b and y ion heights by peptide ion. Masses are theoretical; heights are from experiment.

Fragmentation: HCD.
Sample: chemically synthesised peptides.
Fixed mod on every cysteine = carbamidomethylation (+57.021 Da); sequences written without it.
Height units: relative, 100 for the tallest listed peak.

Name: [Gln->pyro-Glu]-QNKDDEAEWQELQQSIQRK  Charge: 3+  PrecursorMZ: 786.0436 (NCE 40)
[147.113, 14] "y1"; [216.140, 1] "y3++"; [226.082, 9] "b2";
[303.214, 35] "y2"; [316.198, 4] "y5++"; [354.177, 24] "b3";
[431.272, 45] "y3"; [444.257, 3] "y7++"; [469.204, 67] "b4";
[500.799, 5] "y8++"; [544.357, 30] "y4"; [550.220, 4] "b9++";
[565.320, 2] "y9++"; [584.231, 58] "b5"; [631.389, 91] "y5";
[678.771, 3] "b11++"; [713.274, 26] "b6"; [722.389, 2] "y11++";
[759.447, 100] "y6"; [784.311, 24] "b7"; [887.506, 76] "y7";
[913.353, 44] "b8"; [1000.590, 49] "y8"; [1099.433, 10] "b9";
[1129.632, 49] "y9"; [1227.491, 5] "b10"; [1257.691, 17] "y10";
[1356.534, 4] "b11"; [1443.770, 5] "y11"

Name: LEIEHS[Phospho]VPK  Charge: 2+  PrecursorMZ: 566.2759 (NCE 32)
[147.113, 18] "y1"; [243.134, 100] "b2"; [244.166, 73] "y2";
[324.149, 3] "y5++"; [343.234, 9] "y3"; [356.218, 7] "b3";
[445.213, 21] "y7++"; [485.261, 3] "b4"; [509.734, 8] "y8++";
[510.232, 7] "y4"; [622.320, 7] "b5"; [647.291, 7] "y5";
[776.334, 8] "y6"; [789.318, 3] "b6"; [888.386, 3] "b7";
[889.418, 18] "y7"; [1018.461, 4] "y8"

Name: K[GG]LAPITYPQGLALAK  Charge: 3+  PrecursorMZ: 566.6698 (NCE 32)
[147.113, 13] "y1"; [218.150, 11] "y2"; [262.663, 3] "b4++";
[331.234, 6] "y3"; [356.229, 10] "b2"; [369.729, 2] "b6++";
[399.248, 86] "y8++"; [402.271, 8] "y4"; [427.266, 35] "b3";
[480.779, 7] "y9++"; [515.355, 3] "y5"; [524.319, 7] "b4";
[572.377, 32] "y6"; [592.327, 2] "b10++"; [637.403, 22] "b5";
[700.435, 16] "y7"; [728.432, 2] "y14++"; [738.451, 46] "b6";
[797.488, 100] "y8"; [901.514, 22] "b7"; [960.551, 7] "y9";
[1061.599, 3] "y10"

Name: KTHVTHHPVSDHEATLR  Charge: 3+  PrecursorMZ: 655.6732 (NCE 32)
[175.119, 14] "y1"; [363.698, 13] "y6++"; [367.209, 8] "b3";
[421.225, 32] "b7++"; [460.288, 13] "y4"; [464.728, 12] "y8++";
[466.277, 12] "b4"; [469.751, 8] "b8++"; [519.286, 13] "b9++";
[562.802, 100] "b10++"; [589.330, 16] "y5"; [620.315, 9] "b11++";
[631.318, 22] "y11++"; [699.847, 11] "y12++"; [704.384, 16] "b6";
[726.389, 22] "y6"; [750.371, 32] "y13++"; [799.905, 21] "y14++";
[841.443, 42] "b7"; [868.435, 30] "y15++"; [918.959, 19] "y16++";
[928.448, 36] "y8"; [1027.517, 13] "y9"; [1124.569, 61] "y10"